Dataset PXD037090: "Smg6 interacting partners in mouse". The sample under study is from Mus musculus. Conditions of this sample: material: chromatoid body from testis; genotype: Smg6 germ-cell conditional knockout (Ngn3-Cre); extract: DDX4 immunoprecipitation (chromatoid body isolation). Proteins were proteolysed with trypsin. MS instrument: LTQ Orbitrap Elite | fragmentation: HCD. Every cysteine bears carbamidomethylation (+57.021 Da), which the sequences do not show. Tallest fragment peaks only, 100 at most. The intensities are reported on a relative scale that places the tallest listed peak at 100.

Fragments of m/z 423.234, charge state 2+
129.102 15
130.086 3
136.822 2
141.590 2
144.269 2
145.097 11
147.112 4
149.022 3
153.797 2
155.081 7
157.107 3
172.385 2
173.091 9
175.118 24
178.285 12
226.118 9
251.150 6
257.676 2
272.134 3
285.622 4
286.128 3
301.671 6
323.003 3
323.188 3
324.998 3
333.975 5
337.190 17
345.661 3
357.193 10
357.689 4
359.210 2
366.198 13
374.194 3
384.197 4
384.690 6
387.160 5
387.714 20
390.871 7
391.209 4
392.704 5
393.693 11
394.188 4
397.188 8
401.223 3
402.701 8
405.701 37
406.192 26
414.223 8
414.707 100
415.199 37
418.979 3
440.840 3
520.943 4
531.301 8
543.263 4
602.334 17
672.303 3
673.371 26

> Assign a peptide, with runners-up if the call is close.
ATAANNKR (almost certain, 98%)

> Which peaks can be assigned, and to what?
145.10 = a2; 155.08 = b2-H2O; 157.11 = y1-H2O; 173.09 = b2; 175.12 = y1; 226.12 = b3-H2O; 301.67 = y5^2; 337.19 = y6^2; 387.71 = y7^2; 414.22 = prec-H2O^2; 531.30 = y4; 602.33 = y5; 673.37 = y6

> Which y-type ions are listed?
y1, y4, y5, y6 and y7.

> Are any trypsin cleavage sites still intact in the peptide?
Missed after K7; count 1.

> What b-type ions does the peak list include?
b2.